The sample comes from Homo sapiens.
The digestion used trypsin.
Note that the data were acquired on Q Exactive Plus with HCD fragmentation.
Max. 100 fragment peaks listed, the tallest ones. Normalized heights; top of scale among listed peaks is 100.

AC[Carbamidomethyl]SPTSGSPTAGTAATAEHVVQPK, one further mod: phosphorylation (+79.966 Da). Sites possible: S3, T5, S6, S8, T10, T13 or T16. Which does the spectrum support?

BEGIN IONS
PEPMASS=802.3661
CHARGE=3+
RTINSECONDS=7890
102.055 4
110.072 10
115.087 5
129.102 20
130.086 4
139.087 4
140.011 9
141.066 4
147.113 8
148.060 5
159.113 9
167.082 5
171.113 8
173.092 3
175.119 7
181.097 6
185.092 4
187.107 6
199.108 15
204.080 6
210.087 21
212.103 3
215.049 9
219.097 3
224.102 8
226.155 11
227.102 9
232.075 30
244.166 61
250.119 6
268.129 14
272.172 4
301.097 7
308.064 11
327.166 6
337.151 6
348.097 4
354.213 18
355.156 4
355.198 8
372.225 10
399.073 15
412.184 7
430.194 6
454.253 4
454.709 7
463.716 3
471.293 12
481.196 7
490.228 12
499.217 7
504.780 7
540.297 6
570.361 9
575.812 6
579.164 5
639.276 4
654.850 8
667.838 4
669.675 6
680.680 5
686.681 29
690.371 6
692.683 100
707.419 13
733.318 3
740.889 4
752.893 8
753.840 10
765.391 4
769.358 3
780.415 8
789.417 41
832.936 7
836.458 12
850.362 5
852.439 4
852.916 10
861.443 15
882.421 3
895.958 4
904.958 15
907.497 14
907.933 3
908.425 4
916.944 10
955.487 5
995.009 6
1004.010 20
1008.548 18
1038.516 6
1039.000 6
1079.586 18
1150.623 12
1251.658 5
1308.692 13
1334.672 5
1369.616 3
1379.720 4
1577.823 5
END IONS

Result: site S3, AC[Carbamidomethyl]S[Phospho]PTSGSPTAGTAATAEHVVQPK. When tested against b3 at 399.073, y20++ at 955.487 and y21++ at 1004.010, the placement at S3 holds and the placement at T5 does not. The signal assigned to b3 at 399.073, y19++ at 904.958 and y21++ at 1004.010 is compatible with S3 and not with S6. Ion(s) y18++ at 861.443, y19++ at 904.958 and y21++ at 1004.010: match for S3, no match for S8.

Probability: 0.99
Peak assignments: 102.06 (imm E), 110.07 (imm H), 129.10 (y1-H2O), 130.09 (y1-NH3), 147.11 (y1), 167.08 (int SP-H2O), 171.11 (int PT-CO), 173.09 (int TA), 181.10 (int PT-H2O), 185.09 (int SP), 199.11 (int PT), 204.08 (a2), 226.16 (y2-H2O), 232.08 (b2), 244.17 (y2), 301.10 (b3-H3PO4), 327.17 (int PTAG), 354.21 (y6++), 355.20 (y3-NH3), 372.23 (y3), 399.07 (b3), 430.19 (int PTSGS), 454.25 (y8++), 471.29 (y4), 504.78 (y9++), 540.30 (y10++), 570.36 (y5), 575.81 (y11++), 579.16 (b5-H2O), 654.85 (y13++), 669.68 (y21+++), 690.37 (y14++), 707.42 (y6), 740.89 (y15++), 780.42 (y16-H2O++), 789.42 (y16++), 832.94 (y17++), 836.46 (y7), 852.44 (y18-H2O++), 861.44 (y18++), 895.96 (y19-H2O++), 904.96 (y19++), 907.50 (y8), 955.49 (y20++), 995.01 (y21-H2O++), 1004.01 (y21++), 1008.55 (y9), 1038.52 (y22-H3PO4++), 1079.59 (y10), 1150.62 (y11), 1251.66 (y12), 1308.69 (y13), 1379.72 (y14), 1577.82 (y16)